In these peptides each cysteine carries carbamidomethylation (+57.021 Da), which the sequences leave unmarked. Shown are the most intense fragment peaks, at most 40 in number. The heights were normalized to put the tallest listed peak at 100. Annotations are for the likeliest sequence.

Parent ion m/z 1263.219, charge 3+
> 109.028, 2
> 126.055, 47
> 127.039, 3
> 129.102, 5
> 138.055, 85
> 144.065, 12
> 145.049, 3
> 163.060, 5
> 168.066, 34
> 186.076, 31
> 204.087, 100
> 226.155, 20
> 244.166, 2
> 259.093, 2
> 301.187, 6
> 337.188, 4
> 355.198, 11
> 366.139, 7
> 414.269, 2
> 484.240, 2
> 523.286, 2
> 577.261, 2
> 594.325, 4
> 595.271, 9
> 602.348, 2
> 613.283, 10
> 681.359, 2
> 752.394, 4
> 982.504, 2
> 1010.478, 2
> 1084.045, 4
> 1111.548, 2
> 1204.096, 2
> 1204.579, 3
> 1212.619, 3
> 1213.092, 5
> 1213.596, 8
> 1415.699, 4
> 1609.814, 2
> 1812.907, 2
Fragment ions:
244.17,y2 +PK
301.19,y3 +G
414.27,y4 +L
602.35,y6 +ST
1212.62,y12
1609.81,y17
982.50,y20^2+ +PKE
259.09,b2 +EE
484.24,b4 +PK
613.28,b5 +E
1010.48,b10
129.10,y1-H2O
226.16,y2-H2O
595.27,b5-H2O
138.06,oxonium HexNAc fragment
144.07,oxonium HexNAc fragment
168.07,oxonium HexNAc-2H2O
186.08,oxonium HexNAc-H2O
204.09,oxonium HexNAc
366.14,oxonium HexHexNAc
1111.55,Y0^2+
1213.09,Y1^2+
337.19,internal-EPK-H2O
355.20,internal-EPK
523.29,internal-PKEPA
594.33,internal-PKEPAA
1213.60,Y1^2+ M+1
Shortlist:
  EEPKEPAASAPEAQANSTLGPK carrying about 1566 Da of N-glycan of unsettled composition (90%)
Observed mass: 3786.635 Da

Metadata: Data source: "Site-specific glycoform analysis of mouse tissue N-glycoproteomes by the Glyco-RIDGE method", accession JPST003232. Species sampled: Mus musculus. The study maps site-specific N-glycoforms across six mouse tissues (kidney, liver, pancreas, spleen, stomach, testis) to compare glycan heterogeneity between tissues. It uses an MS1-based glycopeptide detection method (Glyco-RIDGE). Glycopeptides were desialylated and some were fractionated on reversed-phase (ODS) before LC-MS. Sample details: material: pancreas. The protein sample was treated with trypsin for digestion. What were the spectra measured on? LTQ Orbitrap Velos.